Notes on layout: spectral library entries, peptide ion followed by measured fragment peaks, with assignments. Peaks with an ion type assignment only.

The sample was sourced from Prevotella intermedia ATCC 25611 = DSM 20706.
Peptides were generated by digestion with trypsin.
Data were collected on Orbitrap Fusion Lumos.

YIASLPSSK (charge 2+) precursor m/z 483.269
84.0805 22 immonium K-NH3
86.0962 281 immonium L/I
129.1022 53 y1-H2O
130.0863 27 y1-NH3
136.0756 999 immonium Y
147.1127 48 y1
234.1451 26 y2
249.1600 420 a2
277.1550 86 b2
348.1925 41 b3
400.2191 36 y4-H2O
418.2301 372 y4
531.3138 34 y5
618.3460 41 y6
671.3738 23 y7-H2O
689.3838 296 y7
802.4730 44 y8
Conf.: 99%

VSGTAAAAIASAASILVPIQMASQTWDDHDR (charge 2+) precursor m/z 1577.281
175.1190 84 y1
388.1831 125 int ASQT
398.2029 47 b5-H2O
427.2054 295 y3
487.2505 98 b6
542.2322 214 y4
558.2891 93 b7
611.3152 180 b8-H2O
629.3262 251 b8
724.4017 86 b9-H2O
742.4099 183 b9
795.4384 84 b10-H2O
813.4464 143 b10
843.3361 59 y6
882.4695 64 b11-H2O
900.4798 67 b11
944.3877 67 y7
953.5105 44 b12-H2O
971.5164 53 b12
1042.5579 73 b13
1111.5781 50 b14-H2O
1159.4767 107 y9
1224.6514 44 b15-H2O
1230.5203 98 y10
1361.5543 60 y11
1362.5641 75 y11 isotope
1681.7448 59 y14-H2O
1682.7327 95 y14-NH3
1699.7489 999 y14
1798.8224 118 y15
1799.8229 193 y15 isotope
1911.9038 188 y16
Conf.: 99%